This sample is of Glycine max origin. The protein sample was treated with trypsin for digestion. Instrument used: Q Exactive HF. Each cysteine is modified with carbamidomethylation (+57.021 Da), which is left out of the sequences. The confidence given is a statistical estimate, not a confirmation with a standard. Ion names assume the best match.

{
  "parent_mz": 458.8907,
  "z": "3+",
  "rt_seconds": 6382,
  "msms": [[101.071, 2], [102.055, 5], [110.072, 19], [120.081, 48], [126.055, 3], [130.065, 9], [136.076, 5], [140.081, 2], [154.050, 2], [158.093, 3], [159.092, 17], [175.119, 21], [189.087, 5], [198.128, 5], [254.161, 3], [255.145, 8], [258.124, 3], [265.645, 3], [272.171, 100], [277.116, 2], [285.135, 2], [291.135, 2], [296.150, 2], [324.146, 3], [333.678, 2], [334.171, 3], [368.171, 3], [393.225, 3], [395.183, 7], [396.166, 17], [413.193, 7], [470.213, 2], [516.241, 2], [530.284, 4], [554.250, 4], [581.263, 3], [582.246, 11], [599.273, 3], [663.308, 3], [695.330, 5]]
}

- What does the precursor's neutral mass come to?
  Multiplying (m/z − 1.00728) by 3 gives a neutral mass of 1373.650 Da.

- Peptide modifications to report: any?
  The answer is no.

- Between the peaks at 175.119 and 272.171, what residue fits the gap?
  Delta = 97.052; match: proline (P) (residue mass 97.053).

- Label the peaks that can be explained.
  175.119 y(1), 272.171 y(2), 516.241 y(4), 663.308 y(5), 413.193 b(3), 599.273 b(4), 158.093 y(1)-NH3, 254.161 y(2)-H2O, 255.145 y(2)-NH3, 258.124 b(2)-H2O, 395.183 b(3)-H2O, 396.166 b(3)-NH3, 581.263 b(4)-H2O, 582.246 b(4)-NH3, 291.135 b(4)-H2O(2+), 695.330 b(5)-NH3, 101.071 a(1), 277.116 int FE, 285.135 int FH, 296.150 int HW-CO, 324.146 int HW, 102.055 immonium E, 110.072 immonium H, 120.081 immonium F, 159.092 immonium W

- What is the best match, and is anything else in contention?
  QFHWLFEDPR
Conf.: 99%